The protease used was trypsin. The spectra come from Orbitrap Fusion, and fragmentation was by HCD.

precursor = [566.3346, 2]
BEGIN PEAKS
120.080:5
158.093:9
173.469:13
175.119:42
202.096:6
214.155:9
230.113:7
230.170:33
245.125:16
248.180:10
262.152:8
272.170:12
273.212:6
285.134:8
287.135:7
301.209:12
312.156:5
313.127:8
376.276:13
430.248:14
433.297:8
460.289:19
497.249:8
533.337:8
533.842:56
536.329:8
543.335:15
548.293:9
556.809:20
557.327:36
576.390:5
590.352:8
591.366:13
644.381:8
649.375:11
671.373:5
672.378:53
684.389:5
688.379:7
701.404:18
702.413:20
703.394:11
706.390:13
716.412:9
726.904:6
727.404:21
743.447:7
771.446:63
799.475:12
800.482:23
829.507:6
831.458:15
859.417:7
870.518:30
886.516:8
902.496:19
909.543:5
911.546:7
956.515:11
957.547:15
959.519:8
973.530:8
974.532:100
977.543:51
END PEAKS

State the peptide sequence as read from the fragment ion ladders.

For the precursor at m/z 566.3346 in charge state 2+, the neutral mass is 1130.655 Da.

Beginning at water plus a proton (19.018), read the y ions from the C-terminus:
y1 175.119: +156.101 = R
y2 262.152: +87.033 = S
y4 460.289: +198.137 = perhaps V + V
y6 702.413: +242.124 = a gap (could be E + L/I, in either order)
y7 831.458: +129.045 = E
MH+ exceeds the last y ion by 300.20, corresponding to A with the terminal +229.16

b series read N-terminus first; origin at a proton (1.007):
b1 301.209: +300.202 = A with the terminal +229.16
b2 430.248: +129.039 = E
b3 543.335: +113.087 = L/I
b4 672.378: +129.043 = E
b5 771.446: +99.068 = V
b6 870.518: +99.072 = V
b7 957.547: +87.029 = S
Difference between MH+ less water and the last b ion: 156.10 = R

The peptide that matches is [+229.1629]-AELEVVSR, with a calculated mass of 1130.650 Da. The masses do not tell L from I, so that choice is not read from the ladders.

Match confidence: 99%
Fragment matches: 158.093 -> y1-NH3, 175.119 -> y1, 230.170 -> intact tag, 245.125 -> y2-NH3, 262.152 -> y2, 273.212 -> a1, 301.209 -> b1, 430.248 -> b2, 460.289 -> y4, 543.335 -> b3, 557.327 -> p-H2O²⁺, 644.381 -> a4, 672.378 -> b4, 702.413 -> y6, 743.447 -> a5, 771.446 -> b5, 831.458 -> y7, 870.518 -> b6, 957.547 -> b7